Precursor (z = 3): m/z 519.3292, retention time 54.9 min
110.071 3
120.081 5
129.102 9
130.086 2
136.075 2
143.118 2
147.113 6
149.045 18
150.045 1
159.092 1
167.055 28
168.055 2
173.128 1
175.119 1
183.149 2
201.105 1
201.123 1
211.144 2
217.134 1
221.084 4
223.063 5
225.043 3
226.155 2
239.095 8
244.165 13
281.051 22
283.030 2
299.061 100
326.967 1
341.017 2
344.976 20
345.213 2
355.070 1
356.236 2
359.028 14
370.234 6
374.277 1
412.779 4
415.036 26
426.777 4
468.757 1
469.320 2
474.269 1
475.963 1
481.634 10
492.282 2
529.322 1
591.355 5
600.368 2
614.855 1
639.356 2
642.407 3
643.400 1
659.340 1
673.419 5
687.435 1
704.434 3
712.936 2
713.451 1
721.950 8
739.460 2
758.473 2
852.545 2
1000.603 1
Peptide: LPFRKPLIVFTPK
Assignment confidence: very strong
Error: +0.5 ppm
Explained intensity: 24%
Bonds covered: 10 of 12
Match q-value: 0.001
Measured neutral mass: 1554.966 Da
Termini: one end was not made by the enzyme
Order not shown by the fragments: F3-K5
Marked peaks:
120.08 → imm. F
129.10 → y1-H2O
130.09 → y1-NH3
147.11 → y1
183.15 → a2
211.14 → b2
226.16 → y2-H2O
244.17 → y2
345.21 → y3
370.23 → b6²⁺
426.78 → b7²⁺
474.27 → y4-H2O
481.63 → y12³⁺
492.28 → y4
591.36 → y5
642.41 → b5
673.42 → y11²⁺
704.43 → y6
712.94 → y12-H2O²⁺
721.95 → y12²⁺
739.46 → b6
852.55 → b7

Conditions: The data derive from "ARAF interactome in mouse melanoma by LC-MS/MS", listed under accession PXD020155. Taxon: Mus musculus. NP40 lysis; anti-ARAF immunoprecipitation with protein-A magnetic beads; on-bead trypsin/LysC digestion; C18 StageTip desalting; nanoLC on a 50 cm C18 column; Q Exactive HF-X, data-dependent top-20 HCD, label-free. Conditions of this sample: strain: NRAS-mutated mouse melanoma cells; material: cultured melanoma cells; medium: HAM F-12 with 10% fetal bovine serum; extract: anti-ARAF immunoprecipitation, on-bead tryptic digest. enzyme=trypsin. Measured on Q Exactive HF-X (HCD).